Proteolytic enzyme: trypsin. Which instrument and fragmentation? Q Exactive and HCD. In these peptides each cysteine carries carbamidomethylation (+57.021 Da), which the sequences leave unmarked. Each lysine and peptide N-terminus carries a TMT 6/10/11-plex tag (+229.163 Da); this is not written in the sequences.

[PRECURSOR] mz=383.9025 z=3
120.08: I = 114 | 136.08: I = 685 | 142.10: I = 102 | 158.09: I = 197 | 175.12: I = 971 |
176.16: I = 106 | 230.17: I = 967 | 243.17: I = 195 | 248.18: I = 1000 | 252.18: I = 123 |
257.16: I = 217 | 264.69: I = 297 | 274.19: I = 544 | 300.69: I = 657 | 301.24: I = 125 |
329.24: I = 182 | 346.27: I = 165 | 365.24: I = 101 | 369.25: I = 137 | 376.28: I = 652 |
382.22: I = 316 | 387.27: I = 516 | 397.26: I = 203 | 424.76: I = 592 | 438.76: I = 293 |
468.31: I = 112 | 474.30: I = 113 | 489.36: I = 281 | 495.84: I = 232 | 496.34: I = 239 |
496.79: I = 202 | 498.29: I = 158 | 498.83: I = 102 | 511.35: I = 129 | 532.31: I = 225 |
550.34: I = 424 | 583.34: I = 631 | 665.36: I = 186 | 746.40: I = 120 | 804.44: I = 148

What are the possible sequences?
VRDYLVR [99%]

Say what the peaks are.
175.12  y(1)
230.17  intact tag
136.08  imm Y
300.69  b(3) 2+
583.34  b(3)-NH3
274.19  y(2)
387.27  y(3)
550.34  y(4)
382.22  b(4) 2+
438.76  b(5) 2+
257.16  y(2)-NH3
158.09  y(1)-NH3
243.17  b(2) 2+
665.36  y(5)
329.24  b(1)
804.44  y(6)-NH3
301.24  a(1)
746.40  b(4)-NH3
468.31  b(2)-NH3

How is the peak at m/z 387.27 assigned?
Ion y(3) is the peak at m/z 387.27: the last 3 residues (LVR), charge 1+.

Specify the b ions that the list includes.
b1, b2, b3, b4 and b5.

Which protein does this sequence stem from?
GTP-binding protein 1 (GTPBP1, O00178), residues 144 to 150.